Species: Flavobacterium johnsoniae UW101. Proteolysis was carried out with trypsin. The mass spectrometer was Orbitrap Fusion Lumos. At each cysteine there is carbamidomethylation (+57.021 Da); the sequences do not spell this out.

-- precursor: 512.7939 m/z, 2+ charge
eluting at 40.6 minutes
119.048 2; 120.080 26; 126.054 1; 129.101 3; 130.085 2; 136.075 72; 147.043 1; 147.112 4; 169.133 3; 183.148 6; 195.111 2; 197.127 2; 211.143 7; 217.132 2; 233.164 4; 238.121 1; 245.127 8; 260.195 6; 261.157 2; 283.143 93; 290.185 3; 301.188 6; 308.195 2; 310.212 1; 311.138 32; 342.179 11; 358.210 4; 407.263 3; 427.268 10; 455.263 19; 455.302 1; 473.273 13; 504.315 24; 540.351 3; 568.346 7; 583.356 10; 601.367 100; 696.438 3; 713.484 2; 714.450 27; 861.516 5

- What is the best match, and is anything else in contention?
  YFLPPFIK - very high, 99%

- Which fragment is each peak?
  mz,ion
601.367,y5
283.143,a2
136.075,imm. Y
311.138,b2
714.450,y6
120.080,imm. F
504.315,y4
455.263,FLPP internal
342.179,PPF internal
245.127,PF internal
211.143,LP internal
183.148,LP-CO internal
260.195,y2
301.188,y5++
861.516,y7
147.112,y1
358.210,FLP internal
233.164,FL-CO internal
407.263,y3
129.101,y1-H2O
308.195,LPP internal
217.132,PF-CO internal
261.157,FL internal
130.085,y1-NH3
195.111,PP internal